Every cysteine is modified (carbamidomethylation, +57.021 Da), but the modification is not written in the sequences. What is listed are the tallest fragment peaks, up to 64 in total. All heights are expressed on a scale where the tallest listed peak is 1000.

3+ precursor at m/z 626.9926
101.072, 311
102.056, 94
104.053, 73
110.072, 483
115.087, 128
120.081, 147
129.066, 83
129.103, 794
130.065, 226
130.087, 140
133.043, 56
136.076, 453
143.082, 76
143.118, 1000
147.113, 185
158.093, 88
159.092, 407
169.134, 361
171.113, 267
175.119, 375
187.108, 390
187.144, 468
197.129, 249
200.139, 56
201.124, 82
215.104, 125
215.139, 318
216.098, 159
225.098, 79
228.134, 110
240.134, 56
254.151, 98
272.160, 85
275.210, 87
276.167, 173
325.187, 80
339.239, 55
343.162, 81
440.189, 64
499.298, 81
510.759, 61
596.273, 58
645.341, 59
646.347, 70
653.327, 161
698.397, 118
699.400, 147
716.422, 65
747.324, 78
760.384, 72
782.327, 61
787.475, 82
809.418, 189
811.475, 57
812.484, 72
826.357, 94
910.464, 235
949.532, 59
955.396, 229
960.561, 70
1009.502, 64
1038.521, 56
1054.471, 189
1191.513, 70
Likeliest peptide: EIKEQYDWAQDVVKK, 0.90
Mods: none
Error: +1.9 ppm
Explained intensity: 28%
Bond coverage: 4 of 14
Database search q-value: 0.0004
Precursor neutral mass: 1877.956 Da
Ion assignments: 101.072 imm. Q | 102.056 a1 | 129.103 y1-H2O | 130.087 y1-NH3 | 136.076 imm. Y | 147.113 y1 | 159.092 imm. W | 215.139 a2 | 275.210 y2 | 699.400 y6-NH3 | 716.422 y6 | 787.475 y7
Looks chimeric with: DVQTGVSEYVR (2+, m/z 626.81): 175.119 y1 | 215.104 b2 | 343.162 b3 | 653.327 y5 | 809.418 y7 | 910.464 y8 | 1038.521 y9

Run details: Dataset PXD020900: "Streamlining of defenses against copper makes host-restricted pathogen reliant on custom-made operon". Origin (species): Bordetella bronchiseptica. Recorded for this sample: material: cells; medium: Stainer-Scholte medium. The proteins were cleaved with trypsin. For these measurements the instrument was Q Exactive.